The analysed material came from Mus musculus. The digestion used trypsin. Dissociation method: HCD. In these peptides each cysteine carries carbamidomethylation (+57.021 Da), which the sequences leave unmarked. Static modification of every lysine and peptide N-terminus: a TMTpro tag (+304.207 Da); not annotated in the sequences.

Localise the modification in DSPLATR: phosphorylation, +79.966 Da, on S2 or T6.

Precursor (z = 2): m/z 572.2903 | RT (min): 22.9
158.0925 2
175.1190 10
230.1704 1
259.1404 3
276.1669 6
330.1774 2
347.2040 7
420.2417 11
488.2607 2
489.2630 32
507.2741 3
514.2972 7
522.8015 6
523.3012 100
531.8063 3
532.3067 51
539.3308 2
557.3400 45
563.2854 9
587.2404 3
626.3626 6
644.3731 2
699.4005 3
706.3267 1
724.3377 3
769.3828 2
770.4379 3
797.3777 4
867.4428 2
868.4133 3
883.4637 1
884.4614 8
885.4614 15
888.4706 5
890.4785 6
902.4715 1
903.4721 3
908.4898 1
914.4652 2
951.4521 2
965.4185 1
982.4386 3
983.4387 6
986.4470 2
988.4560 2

The modified residue is S2: DS[+79.9663]PLATR. Localization to S2 is in line with y2+ at 276.1669, y3+ at 347.2040 and y5+ at 557.3400; localization to T6 is not.

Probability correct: 99%
Peaks accounted for:
158.0925 → y1-NH3+
175.1190 → y1+
259.1404 → y2-NH3+
276.1669 → y2+
330.1774 → y3-NH3+
347.2040 → y3+
420.2417 → b1+
489.2630 → b2-H3PO4+
523.3012 → precursor-H3PO4++
539.3308 → y5-H2O+
557.3400 → y5+
563.2854 → precursor-H2O++
587.2404 → b2+
626.3626 → y6-H3PO4+
699.4005 → b4-H3PO4+
706.3267 → y6-H2O+
724.3377 → y6+
769.3828 → a4+
770.4379 → b5-H3PO4+
797.3777 → b4+
868.4133 → b5+
951.4521 → b6-H2O+